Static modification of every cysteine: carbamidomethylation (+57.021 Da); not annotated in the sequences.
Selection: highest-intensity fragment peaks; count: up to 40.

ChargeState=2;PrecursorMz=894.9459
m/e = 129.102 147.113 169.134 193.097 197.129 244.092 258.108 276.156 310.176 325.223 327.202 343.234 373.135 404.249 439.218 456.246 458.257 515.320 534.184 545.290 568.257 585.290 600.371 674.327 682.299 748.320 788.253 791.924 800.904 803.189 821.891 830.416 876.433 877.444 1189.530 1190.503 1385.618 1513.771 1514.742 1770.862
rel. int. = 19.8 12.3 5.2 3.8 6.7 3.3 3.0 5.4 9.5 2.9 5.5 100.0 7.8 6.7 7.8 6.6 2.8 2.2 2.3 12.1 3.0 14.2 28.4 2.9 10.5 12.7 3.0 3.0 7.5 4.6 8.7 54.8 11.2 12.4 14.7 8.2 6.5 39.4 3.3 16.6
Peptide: STSPEVEKTDDPVKEK
Conf.: 0.90
Mods: none | Formula: C75H125N19O31 | Error: -0.9 ppm | Explained intensity: 42% | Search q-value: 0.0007 | Protein match: Zinc finger MYND-type containing 8 (ZMYND8, A0A8V1A2C7) | Residues: 674-689 | Order not fixed by the main ion series: S1-T2, P4-T9, P12-V13
Assigned peaks:
y1-18	129.102
y1	147.113
b3-18	258.108
y2	276.156
int. PVK	325.223
y3	404.249
int. VEKT	458.257
y5	600.371
y14^2+	800.904
b15^2+	821.891
y7	830.416
b11	1189.530
y13	1513.771

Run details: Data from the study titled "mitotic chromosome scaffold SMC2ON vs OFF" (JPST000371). Taxon: Gallus gallus. Experimental condition: material: mitotic chromosome scaffold; silac mix: SMC2 on versus SMC2 off. Digestion of the proteins employed trypsin. Instrument of acquisition: LTQ Orbitrap Velos.